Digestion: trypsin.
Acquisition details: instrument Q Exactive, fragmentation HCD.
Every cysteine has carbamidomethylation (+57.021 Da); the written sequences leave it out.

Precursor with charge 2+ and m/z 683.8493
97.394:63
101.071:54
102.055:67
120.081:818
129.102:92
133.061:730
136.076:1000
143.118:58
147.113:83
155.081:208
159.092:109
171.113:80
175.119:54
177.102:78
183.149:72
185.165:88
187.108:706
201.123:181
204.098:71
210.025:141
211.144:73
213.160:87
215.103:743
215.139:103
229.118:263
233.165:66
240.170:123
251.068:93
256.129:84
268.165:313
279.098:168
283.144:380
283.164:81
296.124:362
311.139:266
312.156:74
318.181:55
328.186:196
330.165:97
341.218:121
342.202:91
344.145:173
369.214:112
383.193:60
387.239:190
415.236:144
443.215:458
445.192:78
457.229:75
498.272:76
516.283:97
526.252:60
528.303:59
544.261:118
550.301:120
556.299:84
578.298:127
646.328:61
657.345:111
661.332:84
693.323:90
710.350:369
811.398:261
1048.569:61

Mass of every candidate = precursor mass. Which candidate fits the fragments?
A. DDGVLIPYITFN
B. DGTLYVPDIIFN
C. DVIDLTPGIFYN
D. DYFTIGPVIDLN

Option C.

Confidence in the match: high
Explained peaks: {"120.081": "imm(F)", "133.061": "y1", "136.076": "imm(Y)", "143.118": "internal GI-CO", "155.081": "internal PG", "171.113": "internal GI", "185.165": "internal VI-CO", "187.108": "a2", "201.123": "internal ID-CO", "213.160": "internal VI", "215.103": "b2", "215.139": "internal LT", "229.118": "internal ID", "256.129": "internal TPG", "268.165": "internal PGI", "279.098": "y2-NH3", "283.144": "internal FY-CO", "296.124": "y2", "311.139": "internal FY", "312.156": "internal DLT-H2O", "318.181": "internal GIF", "328.186": "b3", "330.165": "internal DLT", "342.202": "internal IDL", "369.214": "internal LTPG", "415.236": "internal PGIF", "443.215": "b4", "528.303": "a5", "556.299": "b5", "578.298": "internal PGIFY", "657.345": "b6", "693.323": "y6-NH3", "710.350": "y6", "811.398": "y7"}